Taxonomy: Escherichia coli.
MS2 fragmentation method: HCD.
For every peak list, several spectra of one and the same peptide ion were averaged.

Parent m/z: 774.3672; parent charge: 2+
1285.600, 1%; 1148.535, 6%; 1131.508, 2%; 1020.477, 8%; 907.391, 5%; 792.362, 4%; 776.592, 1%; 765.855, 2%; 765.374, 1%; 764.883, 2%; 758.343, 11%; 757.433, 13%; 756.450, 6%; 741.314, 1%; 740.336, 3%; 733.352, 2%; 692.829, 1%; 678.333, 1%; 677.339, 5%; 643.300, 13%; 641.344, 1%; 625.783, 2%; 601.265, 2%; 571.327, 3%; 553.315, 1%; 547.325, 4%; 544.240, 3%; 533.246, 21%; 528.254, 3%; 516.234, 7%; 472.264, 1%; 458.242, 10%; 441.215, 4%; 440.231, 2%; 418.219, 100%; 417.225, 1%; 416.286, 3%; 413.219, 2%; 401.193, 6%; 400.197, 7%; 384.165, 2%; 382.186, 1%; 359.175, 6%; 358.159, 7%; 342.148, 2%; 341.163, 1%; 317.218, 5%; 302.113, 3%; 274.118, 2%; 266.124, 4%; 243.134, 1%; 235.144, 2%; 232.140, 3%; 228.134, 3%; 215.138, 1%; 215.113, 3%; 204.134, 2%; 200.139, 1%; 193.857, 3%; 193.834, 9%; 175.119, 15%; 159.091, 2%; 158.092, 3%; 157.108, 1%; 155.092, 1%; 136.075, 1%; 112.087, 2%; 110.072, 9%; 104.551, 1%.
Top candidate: YVHQLDN(deam)NASVMR
Confidence: fairly high, 85%
Next best: YVHQLDNN(deam)ASVMR, very low, 10%
Modified residues: deamidation on N7
Monoisotopic mass: 1546.7198 Da
Bond coverage: 8 of 12
Protein's organism: Escherichia coli
Fragment annotation (top candidate): 110.072: imm H, 112.087: imm R-NH3, 136.075: imm Y, 157.108: y_1-H2O, 158.092: y_1-NH3, 175.119: y_1, 235.144: a_2, 382.186: b_3-H2O, 400.197: b_3, 528.254: b_4, 641.344: b_5, 643.300: y_11++, 677.339: y_6, 678.333: y_6 iso1, 692.829: y_12++, 765.855: parent-NH3++, 792.362: y_7, 907.391: y_8, 1020.477: y_9, 1131.508: y_10-NH3, 1148.535: y_10, 1285.600: y_11